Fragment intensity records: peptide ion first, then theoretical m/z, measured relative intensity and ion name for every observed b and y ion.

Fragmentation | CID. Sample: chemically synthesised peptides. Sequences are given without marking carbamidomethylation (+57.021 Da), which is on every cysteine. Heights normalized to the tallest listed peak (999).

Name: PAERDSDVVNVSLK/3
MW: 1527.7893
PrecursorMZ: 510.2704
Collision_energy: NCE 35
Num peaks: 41
147.113 13 y1
169.097 35 b2
174.118 1 y3(2+)
223.652 2 y4(2+)
227.624 8 b4(2+)
260.197 31 y2
280.674 8 y5(2+)
285.138 92 b5(2+)
298.140 13 b3
328.654 21 b6(2+)
330.208 54 y6(2+)
347.229 100 y3
379.742 25 y7(2+)
386.167 999 b7(2+)
435.701 277 b8(2+)
446.297 114 y4
454.241 35 b4
480.772 14 y9(2+)
485.235 99 b9(2+)
538.285 1 y10(2+)
542.257 179 b10(2+)
560.340 600 y5
569.268 22 b5
591.791 73 b11(2+)
616.336 55 y11(2+)
635.307 50 b12(2+)
656.300 31 b6
659.409 510 y6
680.857 568 y12(2+)
691.849 12 b13(2+)
716.376 793 y13(2+)
758.477 182 y7
771.327 229 b7
870.395 288 b8
873.504 25 y8
960.536 31 y9
969.464 50 b9
1075.563 4 y10
1083.506 14 b10
1182.575 2 b11
1269.607 2 b12

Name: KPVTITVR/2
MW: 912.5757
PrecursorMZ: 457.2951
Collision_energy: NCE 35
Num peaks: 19
175.119 76 y1
213.639 1 b4(2+)
226.155 73 b2
270.181 2 b5(2+)
274.187 11 y2
295.187 1 y5(2+)
325.223 42 b3
344.721 12 y6(2+)
370.239 1 b7(2+)
375.235 58 y3
393.248 600 y7(2+)
426.271 52 b4
488.319 78 y4
539.355 22 b5
589.367 458 y5
640.403 10 b6
688.435 323 y6
739.471 92 b7
785.488 999 y7

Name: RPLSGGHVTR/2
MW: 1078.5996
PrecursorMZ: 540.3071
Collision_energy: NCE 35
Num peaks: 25
175.119 161 y1
254.161 33 b2
276.167 41 y2
284.664 7 b6(2+)
313.672 2 y6(2+)
353.193 306 b7(2+)
357.188 20 y7(2+)
367.245 33 b3
375.235 20 y3
402.727 131 b8(2+)
413.730 43 y8(2+)
453.251 209 b9(2+)
454.277 36 b4
462.257 273 y9(2+)
511.299 304 b5
512.294 61 y4
568.320 54 b6
569.315 63 y5
626.337 73 y6
705.379 184 b7
713.369 185 y7
804.448 231 b8
826.453 109 y8
905.495 306 b9
923.506 999 y9

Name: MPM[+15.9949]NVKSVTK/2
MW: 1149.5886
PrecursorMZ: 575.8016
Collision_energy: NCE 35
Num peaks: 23
229.101 23 b2
248.160 66 y2
331.216 13 y6(2+)
347.229 20 y3
359.175 17 b6(2+)
376.136 31 b3
388.237 15 y7(2+)
402.691 11 b7(2+)
434.261 130 y4
461.755 411 y8(2+)
490.179 65 b4
502.749 83 b9(2+)
510.281 999 y9(2+)
562.356 202 y5
589.247 101 b5
661.424 61 y6
717.342 71 b6
775.467 158 y7
804.374 27 b7
903.443 96 b8
922.503 124 y8
1004.490 131 b9
1019.555 73 y9

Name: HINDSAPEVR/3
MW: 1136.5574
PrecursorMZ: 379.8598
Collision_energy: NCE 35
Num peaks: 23
126.079 4 b2(2+)
175.119 45 y1
183.100 20 b3(2+)
202.119 7 y3(2+)
250.645 999 y4(2+)
274.187 15 y2
284.130 58 b5(2+)
286.164 43 y5(2+)
319.648 261 b6(2+)
329.680 45 y6(2+)
365.193 31 b3
368.175 108 b7(2+)
387.193 6 y7(2+)
403.230 37 y3
444.215 14 y8(2+)
480.220 24 b4
482.230 21 b9(2+)
500.283 855 y4
567.252 109 b5
571.320 43 y5
638.289 363 b6
658.352 6 y6
864.385 1 b8

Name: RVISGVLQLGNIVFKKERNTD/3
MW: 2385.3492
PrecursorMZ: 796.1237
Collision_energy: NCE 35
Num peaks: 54
235.092 15 y2
253.122 5 y4(2+)
256.177 28 b2
257.161 22 b5(2+)
349.135 21 y3
363.237 81 b7(2+)
369.261 74 b3
381.691 38 y6(2+)
427.266 41 b8(2+)
445.738 59 y7(2+)
456.293 65 b4
483.808 154 b9(2+)
505.237 261 y4
512.319 74 b10(2+)
513.314 142 b5
519.272 159 y8(2+)
568.807 165 y9(2+)
569.341 251 b11(2+)
612.383 482 b6
625.883 999 b12(2+)
634.279 417 y5
675.417 105 b13(2+)
682.370 199 y11(2+)
710.881 178 y12(2+)
725.467 388 b7
762.374 667 y6
767.423 394 y13(2+)
812.998 62 b15(2+)
831.452 73 y14(2+)
853.525 638 b8
877.046 373 b16(2+)
887.994 164 y15(2+)
890.469 398 y7
937.528 125 y16(2+)
941.567 209 b17(2+)
966.609 202 b9
1009.555 109 y18(2+)
1019.618 179 b18(2+)
1023.631 226 b10
1037.537 693 y8
1076.639 68 b19(2+)
1115.631 109 y20(2+)
1136.606 506 y9
1137.674 592 b11
1249.690 74 y10
1250.758 230 b12
1349.826 270 b13
1363.733 46 y11
1420.754 119 y12
1496.895 79 b14
1533.838 30 y13
1624.990 15 b15
1661.897 3 y14
1774.981 3 y15

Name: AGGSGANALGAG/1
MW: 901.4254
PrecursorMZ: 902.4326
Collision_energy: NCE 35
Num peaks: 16
273.119 2 b4
317.182 6 y4
330.141 11 b5
388.219 5 y5
401.178 20 b6
502.262 57 y6
515.221 75 b7
573.299 19 y7
586.258 156 b8
630.321 32 y8
699.342 683 b9
717.353 42 y9
756.363 251 b10
774.374 206 y10
827.401 999 b11
831.396 17 y11

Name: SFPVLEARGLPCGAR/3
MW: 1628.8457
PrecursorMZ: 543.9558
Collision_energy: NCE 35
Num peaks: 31
175.119 18 y1
232.108 3 y4(2+)
235.108 108 b2
246.156 4 y2
280.634 40 y5(2+)
303.178 8 y3
332.160 11 b3
337.176 7 y6(2+)
431.229 54 b4
443.737 92 y8(2+)
450.751 38 b8(2+)
463.208 42 y4
479.256 85 y9(2+)
479.261 85 b9(2+)
535.803 284 b10(2+)
543.777 1 y10(2+)
560.261 228 y5
600.319 70 y11(2+)
649.854 40 y12(2+)
664.345 28 b12(2+)
692.856 104 b13(2+)
698.380 999 y13(2+)
728.374 47 b14(2+)
730.366 139 y7
744.393 29 b7
886.468 19 y8
900.494 2 b8
957.505 19 y9
957.515 19 b9
1070.599 18 b10
1199.631 1 y11

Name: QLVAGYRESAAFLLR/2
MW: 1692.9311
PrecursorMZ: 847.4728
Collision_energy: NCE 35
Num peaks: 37
242.150 20 b2
288.203 52 y2
341.218 196 b3
389.235 10 y7(2+)
401.287 118 y3
412.255 22 b4
459.246 38 b8(2+)
469.277 52 b5
502.762 41 b9(2+)
538.280 77 b10(2+)
548.355 257 y4
573.799 190 b11(2+)
613.338 107 y10(2+)
619.393 270 y5
632.340 60 b6
641.849 255 y11(2+)
647.333 177 b12(2+)
677.367 228 y12(2+)
690.430 290 y6
726.902 243 y13(2+)
760.417 110 b14(2+)
777.462 999 y7
783.444 349 y14(2+)
788.441 202 b7
906.504 851 y8
917.484 342 b8
1004.516 133 b9
1062.605 65 y9
1075.553 179 b10
1146.590 400 b11
1225.669 61 y10
1282.690 72 y11
1293.659 509 b12
1353.727 51 y12
1406.743 383 b13
1519.827 928 b14
1565.880 10 y14

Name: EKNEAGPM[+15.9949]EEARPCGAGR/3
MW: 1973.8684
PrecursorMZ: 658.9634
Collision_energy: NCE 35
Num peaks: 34
232.140 6 y2
258.145 30 b2
303.178 3 y3
309.145 16 y6(2+)
315.148 25 b6(2+)
360.199 2 y4
372.188 47 b3
387.195 14 y7(2+)
422.714 246 y8(2+)
437.192 4 b8(2+)
487.235 102 y9(2+)
501.230 28 b4
520.230 4 y5
551.757 45 y10(2+)
566.235 22 b10(2+)
572.267 38 b5
601.753 19 b11(2+)
617.282 68 y6
625.274 35 y11(2+)
629.289 24 b6
673.801 227 y12(2+)
679.804 11 b12(2+)
702.311 999 y13(2+)
726.342 4 b7
737.830 789 y14(2+)
773.384 16 y7
836.856 9 b15(2+)
844.421 17 y8
973.463 6 y9
1002.420 16 b9
1102.506 6 y10
1131.462 28 b10
1202.499 5 b11
1358.600 2 b12